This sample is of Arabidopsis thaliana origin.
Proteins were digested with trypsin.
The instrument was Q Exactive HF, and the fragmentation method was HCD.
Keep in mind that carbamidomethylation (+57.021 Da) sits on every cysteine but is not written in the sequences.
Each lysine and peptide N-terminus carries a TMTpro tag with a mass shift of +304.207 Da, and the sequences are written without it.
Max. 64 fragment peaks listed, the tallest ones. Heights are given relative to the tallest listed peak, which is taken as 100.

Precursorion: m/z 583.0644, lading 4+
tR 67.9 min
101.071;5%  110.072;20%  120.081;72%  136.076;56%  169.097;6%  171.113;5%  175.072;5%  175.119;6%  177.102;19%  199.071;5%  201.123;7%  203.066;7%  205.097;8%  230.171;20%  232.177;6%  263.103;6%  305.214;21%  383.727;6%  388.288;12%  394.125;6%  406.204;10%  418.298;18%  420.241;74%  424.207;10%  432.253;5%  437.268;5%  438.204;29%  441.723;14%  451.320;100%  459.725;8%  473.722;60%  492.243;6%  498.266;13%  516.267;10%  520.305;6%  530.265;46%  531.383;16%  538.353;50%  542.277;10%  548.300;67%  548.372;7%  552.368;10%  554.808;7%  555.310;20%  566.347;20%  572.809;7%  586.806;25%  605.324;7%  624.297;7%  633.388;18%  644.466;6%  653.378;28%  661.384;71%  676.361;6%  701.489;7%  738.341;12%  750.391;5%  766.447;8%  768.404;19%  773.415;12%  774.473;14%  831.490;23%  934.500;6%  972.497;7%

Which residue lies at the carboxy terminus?
That is lysine (K).

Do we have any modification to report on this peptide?
Yes. To be listed: oxidation on M4.

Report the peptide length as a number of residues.
15 residues long.

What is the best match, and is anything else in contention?
DNGM[Oxidation]HALIIYDDLSK
Chance of being right: 98%

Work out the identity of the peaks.
451.320 = y1+, 538.353 = y2+, 420.241 = b1+, 738.341 = b4+, 438.204 = b5++, 473.722 = b6++, 530.265 = b7++, 586.806 = b8++, 394.125 = internal YDD, 110.072 = imm(H), 136.076 = imm(Y), 305.214 = tag ion
Likely co-fragmented peptide: DQLLGFDSDK (3+), giving 548.300 = b2+, 566.347 = y2+, 653.378 = y3+, 661.384 = b3+, 768.404 = y4+, 774.473 = b4+, 831.490 = b5+, 972.497 = y6+